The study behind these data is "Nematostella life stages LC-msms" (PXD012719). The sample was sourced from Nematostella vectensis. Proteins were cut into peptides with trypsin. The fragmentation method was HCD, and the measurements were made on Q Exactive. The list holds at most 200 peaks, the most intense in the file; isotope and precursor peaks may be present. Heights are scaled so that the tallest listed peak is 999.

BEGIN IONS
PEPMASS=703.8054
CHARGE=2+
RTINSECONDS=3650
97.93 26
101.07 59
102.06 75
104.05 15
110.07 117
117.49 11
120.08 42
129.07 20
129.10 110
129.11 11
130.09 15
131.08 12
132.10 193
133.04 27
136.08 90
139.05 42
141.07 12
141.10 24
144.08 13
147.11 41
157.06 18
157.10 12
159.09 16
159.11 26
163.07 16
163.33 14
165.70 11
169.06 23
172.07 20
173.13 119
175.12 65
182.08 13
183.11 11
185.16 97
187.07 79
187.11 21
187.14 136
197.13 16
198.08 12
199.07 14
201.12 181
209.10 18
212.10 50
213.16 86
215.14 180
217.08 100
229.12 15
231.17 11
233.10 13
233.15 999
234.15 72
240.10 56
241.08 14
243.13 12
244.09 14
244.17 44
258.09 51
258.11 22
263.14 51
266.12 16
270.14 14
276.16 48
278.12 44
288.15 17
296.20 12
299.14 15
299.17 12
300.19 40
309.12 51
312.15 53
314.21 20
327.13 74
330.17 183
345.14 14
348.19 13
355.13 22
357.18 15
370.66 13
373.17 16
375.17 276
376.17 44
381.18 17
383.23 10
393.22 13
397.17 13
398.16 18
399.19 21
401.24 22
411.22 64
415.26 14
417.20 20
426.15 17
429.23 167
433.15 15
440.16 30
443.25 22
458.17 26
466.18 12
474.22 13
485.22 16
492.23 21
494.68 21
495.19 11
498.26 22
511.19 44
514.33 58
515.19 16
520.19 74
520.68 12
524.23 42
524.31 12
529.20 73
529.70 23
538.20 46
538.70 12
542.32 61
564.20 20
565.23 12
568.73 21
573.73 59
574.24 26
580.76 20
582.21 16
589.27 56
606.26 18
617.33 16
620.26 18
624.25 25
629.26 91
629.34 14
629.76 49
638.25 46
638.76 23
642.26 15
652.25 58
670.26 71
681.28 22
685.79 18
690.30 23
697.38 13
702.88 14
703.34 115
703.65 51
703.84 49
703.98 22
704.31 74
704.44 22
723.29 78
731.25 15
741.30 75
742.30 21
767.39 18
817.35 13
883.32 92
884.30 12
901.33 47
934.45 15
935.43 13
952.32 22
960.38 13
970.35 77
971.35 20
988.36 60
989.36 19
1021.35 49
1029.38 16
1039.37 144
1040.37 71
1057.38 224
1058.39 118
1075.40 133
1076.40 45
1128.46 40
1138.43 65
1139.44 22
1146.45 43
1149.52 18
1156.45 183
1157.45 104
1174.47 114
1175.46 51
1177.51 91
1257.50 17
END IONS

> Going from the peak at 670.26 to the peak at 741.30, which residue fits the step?
With a residue mass of 71.04, alanine (A) matches the gap of 71.04.

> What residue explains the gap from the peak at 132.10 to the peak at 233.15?
A difference of 101.05 is observed; it matches threonine (T), residue mass 101.05.

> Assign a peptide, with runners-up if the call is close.
EGASMGHAC[Carbamidomethyl]SSVTL [0.99]

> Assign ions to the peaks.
[(101.07, "int GA-28"), (102.06, "a1"), (104.05, "Imm-M"), (110.07, "Imm-H"), (129.07, "int GA"), (132.10, "y1"), (133.04, "Imm-C(cam)"), (159.11, "int SV-28"), (169.06, "b2-18"), (173.13, "int VT-28"), (183.11, "int VT-18"), (187.07, "b2"), (187.11, "int SV"), (201.12, "int VT"), (209.10, "int HA"), (215.14, "y2-18"), (233.15, "y2"), (234.15, "y2 13C"), (240.10, "b3-18"), (258.11, "b3"), (266.12, "int GHA"), (270.14, "int SVT-18"), (288.15, "int SVT"), (314.21, "y3-18"), (327.13, "b4-18"), (345.14, "b4"), (397.17, "int MGHA"), (401.24, "y4-18"), (426.15, "int GHAC[Carbamidomethyl]"), (458.17, "b5-18"), (494.68, "b10(2+)"), (495.19, "b10(2+) 13C"), (515.19, "b6-18"), (529.20, "b11-18(2+)"), (529.70, "b11-18(2+) 13C"), (538.20, "b11(2+)"), (538.70, "b11(2+) 13C"), (629.26, "b13-18(2+)"), (629.76, "b13-18(2+) 13C"), (638.25, "b13(2+)"), (638.76, "b13(2+) 13C"), (652.25, "b7-18"), (670.26, "b7"), (723.29, "b8-18"), (741.30, "b8"), (742.30, "b8 13C"), (883.32, "b9-18"), (901.33, "b9"), (970.35, "b10-18"), (971.35, "b10-18 13C"), (988.36, "b10"), (989.36, "b10 13C"), (1057.38, "b11-18"), (1058.39, "b11-18 13C"), (1075.40, "b11"), (1076.40, "b11 13C"), (1149.52, "y11"), (1156.45, "b12-18"), (1157.45, "b12-18 13C"), (1174.47, "b12"), (1257.50, "b13-18")]

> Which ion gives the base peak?
The signal at m/z 233.15 is annotated y2: the last 2 residues (TL), charge 1+.

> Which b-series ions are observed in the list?
b2, b3, b4, b7, b8, b9, b10, b11, b12 and b13.